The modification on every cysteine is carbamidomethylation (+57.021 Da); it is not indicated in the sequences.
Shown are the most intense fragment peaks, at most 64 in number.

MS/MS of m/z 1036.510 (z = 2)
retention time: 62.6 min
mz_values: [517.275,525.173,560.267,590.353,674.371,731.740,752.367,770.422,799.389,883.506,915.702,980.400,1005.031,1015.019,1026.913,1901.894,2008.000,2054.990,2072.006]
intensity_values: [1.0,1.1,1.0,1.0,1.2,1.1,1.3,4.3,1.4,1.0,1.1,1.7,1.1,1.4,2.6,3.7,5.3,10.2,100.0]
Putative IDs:
#1 GLSQGGALDM[Oxidation]ENIPLEFHK (prob. 0.60)
Fragment ions:
770.42  y6
883.51  y7
1901.89  y17
799.39  b9
2072.01  parent

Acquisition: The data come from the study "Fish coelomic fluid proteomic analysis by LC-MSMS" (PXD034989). Proteins were proteolysed with trypsin. Spectra from timsTOF Pro.